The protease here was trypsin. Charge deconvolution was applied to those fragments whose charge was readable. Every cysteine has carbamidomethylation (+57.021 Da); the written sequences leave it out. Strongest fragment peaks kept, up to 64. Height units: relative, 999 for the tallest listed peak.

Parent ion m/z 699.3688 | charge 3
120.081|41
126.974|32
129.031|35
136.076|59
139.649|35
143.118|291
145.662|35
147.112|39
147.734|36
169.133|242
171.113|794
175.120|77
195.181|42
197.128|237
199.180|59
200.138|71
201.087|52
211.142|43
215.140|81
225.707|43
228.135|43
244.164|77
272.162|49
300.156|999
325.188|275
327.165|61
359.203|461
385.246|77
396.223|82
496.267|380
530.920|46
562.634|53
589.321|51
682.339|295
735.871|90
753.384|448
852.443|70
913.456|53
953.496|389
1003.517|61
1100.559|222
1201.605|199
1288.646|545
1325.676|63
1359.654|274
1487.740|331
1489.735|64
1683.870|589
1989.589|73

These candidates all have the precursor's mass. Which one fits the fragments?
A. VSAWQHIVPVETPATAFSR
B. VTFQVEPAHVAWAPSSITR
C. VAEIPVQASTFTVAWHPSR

Candidate C, VAEIPVQASTFTVAWHPSR.

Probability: 99%
Peak annotations: 120.081 (imm F) | 143.118 (a2) | 169.133 (PV-CO internal) | 171.113 (b2) | 175.120 (y1) | 197.128 (PV internal) | 200.138 (VQ-CO internal) | 201.087 (AE internal) | 211.142 (IP internal) | 228.135 (VQ internal) | 272.162 (a3) | 300.156 (b3) | 325.188 (PVQ internal) | 359.203 (y3) | 396.223 (PVQA internal) | 496.267 (y4) | 682.339 (y5) | 735.871 (y13-NH3(2+)) | 753.384 (y6) | 852.443 (y7) | 953.496 (y8) | 1100.559 (y9) | 1201.605 (y10) | 1288.646 (y11) | 1359.654 (y12) | 1487.740 (y13) | 1683.870 (y15)